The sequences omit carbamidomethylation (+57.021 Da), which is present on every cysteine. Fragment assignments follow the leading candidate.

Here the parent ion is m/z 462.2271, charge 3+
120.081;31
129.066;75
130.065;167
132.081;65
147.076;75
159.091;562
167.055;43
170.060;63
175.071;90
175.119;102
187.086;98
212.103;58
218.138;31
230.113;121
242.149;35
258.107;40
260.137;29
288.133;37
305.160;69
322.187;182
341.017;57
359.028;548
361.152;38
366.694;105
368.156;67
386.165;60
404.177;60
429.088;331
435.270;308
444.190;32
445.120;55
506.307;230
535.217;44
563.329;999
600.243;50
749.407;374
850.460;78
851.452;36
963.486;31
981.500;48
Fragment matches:
563.329,y5
159.091,Imm-W
749.407,y6
435.270,y3
506.307,y4
322.187,y2
230.113,internal TQ
366.694,y6-NH3 2+
175.119,y1
175.071,b2
850.460,y7
147.076,a2
129.066,internal GA
305.160,y2-NH3
386.165,b4-H2O
404.177,b4
212.103,internal TQ-H2O
981.500,y8
535.217,b5
258.107,b3-H2O
361.152,internal TQM
288.133,internal TW
242.149,internal GAL
963.486,y8-H2O
120.081,Imm-F
218.138,y3 2+
260.137,internal TW-CO
Proposed peptides: {"SSTQMTWGALFR": "high, 99%"}
Share of listed intensity explained: 71%
Bonds covered: 9 of 11
From protein: Exportin-5 (XPO5, Q9HAV4)
Neutral mass: 1383.659 Da

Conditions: Organism of origin: Homo sapiens. Protein cleavage by trypsin. Fragmented using HCD.